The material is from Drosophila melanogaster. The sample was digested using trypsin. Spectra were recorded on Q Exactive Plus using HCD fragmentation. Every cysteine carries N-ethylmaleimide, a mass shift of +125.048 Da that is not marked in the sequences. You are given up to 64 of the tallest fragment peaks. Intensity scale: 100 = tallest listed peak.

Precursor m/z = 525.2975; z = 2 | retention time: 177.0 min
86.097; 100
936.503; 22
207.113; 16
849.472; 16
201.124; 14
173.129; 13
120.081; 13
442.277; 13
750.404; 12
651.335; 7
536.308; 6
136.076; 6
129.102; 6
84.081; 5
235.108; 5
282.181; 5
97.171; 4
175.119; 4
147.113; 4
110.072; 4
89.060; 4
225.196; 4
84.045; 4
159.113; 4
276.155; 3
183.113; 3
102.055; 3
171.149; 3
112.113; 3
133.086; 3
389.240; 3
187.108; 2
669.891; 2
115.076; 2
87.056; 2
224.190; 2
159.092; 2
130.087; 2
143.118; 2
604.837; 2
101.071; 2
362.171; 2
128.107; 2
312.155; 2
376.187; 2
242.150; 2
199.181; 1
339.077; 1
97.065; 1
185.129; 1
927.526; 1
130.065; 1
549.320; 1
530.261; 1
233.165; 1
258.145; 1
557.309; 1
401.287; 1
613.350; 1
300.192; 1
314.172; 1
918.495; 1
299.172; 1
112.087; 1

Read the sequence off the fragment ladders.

The neutral mass is 1048.580 Da for the 2+ precursor at m/z 525.2975.

y ions: C-terminus first, starting mass water plus a proton (19.018):
y1 147.113: +128.095 = K
y2 276.155: +129.042 = E
y3 389.240: +113.085 = L/I
y4 536.308: +147.068 = F
y5 651.335: +115.027 = D
y6 750.404: +99.069 = V
y7 849.472: +99.068 = V
y8 936.503: +87.031 = S
MH+ exceeds the last y ion by 113.08, corresponding to L/I

The b-ion series, read from the N-terminus, with a start of 1.007 (one proton):
b2 201.124: +200.117 = a gap (could be L/I + S, or T + V, in either order)
b3 300.192: +99.068 = V

The peptide ISVVDFLEK is the match, with a theoretical mass of 1048.580 Da. The masses do not tell L from I, so that choice is not read from the ladders.

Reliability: very high
What each peak is: 84.05 is immonium E-18, 84.08 is immonium K-17, 86.10 is immonium L/I, 102.06 is immonium E, 120.08 is immonium F, 129.10 is y1-18, 130.09 is y1-17, 147.11 is y1, 159.11 is internal SV-28, 173.13 is a2, 183.11 is b2-18, 187.11 is internal SV, 201.12 is b2, 258.15 is y2-18, 276.16 is y2, 282.18 is b3-18, 300.19 is b3, 314.17 is internal VVD, 362.17 is internal VDF, 376.19 is internal DFL, 389.24 is y3, 536.31 is y4, 651.34 is y5, 750.40 is y6, 849.47 is y7, 918.50 is y8-18, 936.50 is y8